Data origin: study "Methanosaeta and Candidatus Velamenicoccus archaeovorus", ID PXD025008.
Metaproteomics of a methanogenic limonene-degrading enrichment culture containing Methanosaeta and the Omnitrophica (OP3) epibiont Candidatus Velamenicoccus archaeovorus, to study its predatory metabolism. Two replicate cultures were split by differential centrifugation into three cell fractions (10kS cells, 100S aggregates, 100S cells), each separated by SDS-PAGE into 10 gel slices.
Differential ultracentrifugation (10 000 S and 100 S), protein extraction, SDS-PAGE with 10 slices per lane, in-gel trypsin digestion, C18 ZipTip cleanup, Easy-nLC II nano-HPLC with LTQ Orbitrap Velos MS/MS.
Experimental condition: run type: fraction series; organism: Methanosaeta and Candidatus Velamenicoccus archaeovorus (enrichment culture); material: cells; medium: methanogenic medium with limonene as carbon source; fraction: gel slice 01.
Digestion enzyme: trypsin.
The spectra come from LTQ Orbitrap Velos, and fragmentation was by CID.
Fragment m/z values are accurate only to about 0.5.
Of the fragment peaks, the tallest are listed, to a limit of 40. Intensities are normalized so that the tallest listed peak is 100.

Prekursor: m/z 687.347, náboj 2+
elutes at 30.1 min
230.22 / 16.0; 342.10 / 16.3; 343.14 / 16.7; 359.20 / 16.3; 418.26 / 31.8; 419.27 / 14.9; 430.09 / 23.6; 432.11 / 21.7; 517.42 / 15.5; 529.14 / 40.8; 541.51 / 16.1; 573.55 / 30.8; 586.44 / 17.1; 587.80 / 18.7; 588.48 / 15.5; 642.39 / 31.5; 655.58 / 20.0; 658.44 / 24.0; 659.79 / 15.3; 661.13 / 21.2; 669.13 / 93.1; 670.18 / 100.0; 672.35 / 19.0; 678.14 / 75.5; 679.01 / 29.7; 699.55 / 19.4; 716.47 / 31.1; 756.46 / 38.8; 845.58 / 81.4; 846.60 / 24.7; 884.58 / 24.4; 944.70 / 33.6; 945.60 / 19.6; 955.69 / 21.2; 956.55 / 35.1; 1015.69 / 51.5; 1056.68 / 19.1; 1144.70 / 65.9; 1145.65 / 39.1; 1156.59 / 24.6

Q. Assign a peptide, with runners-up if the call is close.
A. TQEAVEQAVAEAK
Est. probability: 99%
Competing matches: nothing close

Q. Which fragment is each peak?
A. 230.22 (b2); 342.10 (b3-NH3); 359.20 (b3); 418.26 (y4); 430.09 (b4); 517.42 (y5); 529.14 (b5); 588.48 (y6); 658.44 (b6); 678.14 (p-H2O++); 716.47 (y7); 845.58 (y8); 846.60 (y8 isotope); 944.70 (y9); 945.60 (y9 isotope); 956.55 (b9); 1015.69 (y10); 1144.70 (y11); 1145.65 (y11 isotope); 1156.59 (b11)

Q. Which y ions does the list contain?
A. y4, y5, y6, y7, y8, y9, y10 and y11.